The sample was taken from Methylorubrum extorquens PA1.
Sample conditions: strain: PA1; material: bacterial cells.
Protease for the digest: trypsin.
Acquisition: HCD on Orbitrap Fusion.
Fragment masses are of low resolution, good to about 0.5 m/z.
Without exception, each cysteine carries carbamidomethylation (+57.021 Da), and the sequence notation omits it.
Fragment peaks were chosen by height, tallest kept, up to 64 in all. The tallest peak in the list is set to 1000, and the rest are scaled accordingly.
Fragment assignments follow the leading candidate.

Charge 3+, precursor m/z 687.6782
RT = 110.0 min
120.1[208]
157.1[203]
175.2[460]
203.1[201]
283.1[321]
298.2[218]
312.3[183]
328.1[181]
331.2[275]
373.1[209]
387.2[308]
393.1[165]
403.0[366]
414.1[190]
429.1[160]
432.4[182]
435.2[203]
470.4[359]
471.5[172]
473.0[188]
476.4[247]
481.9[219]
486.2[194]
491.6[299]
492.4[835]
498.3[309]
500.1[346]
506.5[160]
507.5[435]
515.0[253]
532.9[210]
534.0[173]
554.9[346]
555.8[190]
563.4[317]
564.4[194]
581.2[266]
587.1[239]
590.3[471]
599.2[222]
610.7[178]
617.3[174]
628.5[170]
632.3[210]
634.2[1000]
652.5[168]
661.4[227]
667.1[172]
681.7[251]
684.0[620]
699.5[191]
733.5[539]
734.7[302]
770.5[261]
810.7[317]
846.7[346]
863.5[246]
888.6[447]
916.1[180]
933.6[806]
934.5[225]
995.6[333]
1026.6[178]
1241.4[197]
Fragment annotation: 175.2: y1 or a2 | 203.1: b2 | 429.1: b4 | 435.2: y3 | 492.4: y4 | 500.1: b5 | 506.5: b10-H2O++ | 563.4: y5 | 634.2: y6 | 733.5: y7 | 734.7: y7 M+1 | 846.7: y8 | 933.6: y9 | 934.5: y9 M+1
Top candidate: SDPEASLTDLVSLVAAGMER
Probability: 99%
Runners-up: none close
Modified residues: none | Theoretical neutral mass: 2060.0096 Da | Precursor mass error: +1.5 ppm | Cleavages seen: 10 of 19 | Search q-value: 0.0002 | Precursor neutral mass: 2060.013 Da | Residues the ladder does not order: S1-D2, P3-E4, S6-V11, M18-R20